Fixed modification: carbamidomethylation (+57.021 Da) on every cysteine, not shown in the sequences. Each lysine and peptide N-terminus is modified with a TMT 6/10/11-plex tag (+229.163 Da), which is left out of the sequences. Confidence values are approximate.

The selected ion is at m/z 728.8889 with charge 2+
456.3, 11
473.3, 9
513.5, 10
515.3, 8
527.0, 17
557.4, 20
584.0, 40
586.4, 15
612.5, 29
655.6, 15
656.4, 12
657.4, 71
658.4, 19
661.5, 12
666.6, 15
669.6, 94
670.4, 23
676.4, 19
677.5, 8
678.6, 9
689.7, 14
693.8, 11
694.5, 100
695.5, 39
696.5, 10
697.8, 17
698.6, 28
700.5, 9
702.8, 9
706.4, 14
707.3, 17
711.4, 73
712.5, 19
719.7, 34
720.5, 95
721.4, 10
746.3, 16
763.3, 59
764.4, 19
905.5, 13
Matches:
#1 IITHPNFNGNT [99%]
Calculated mass: 1455.7673 Da | Explained intensity: 44% | Backbone bonds with an ion: 6 of 10 | Organism: Sus scrofa | Peptide ends: one end was not made by the enzyme
Peak annotations:
  763.3 y7+
  456.3 b2+
  557.4 b3+
  694.5 b4+
  905.5 b6+
  584.0 b8++
  669.6 b10++
  746.3 y7-NH3+
  676.4 b4-H2O+
  719.7 precursor-H2O++
  677.5 b4-H2O+ iso1
  695.5 b4+ iso1
  764.4 y7+ iso1

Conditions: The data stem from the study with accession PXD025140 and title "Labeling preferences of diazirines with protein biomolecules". This sample is of Homo sapiens origin. Proteins were subjected to digestion with trypsin. The measurements used Orbitrap Fusion as the mass spectrometer and CID for fragmentation. Fragment masses are of low resolution, good to about 0.5 m/z.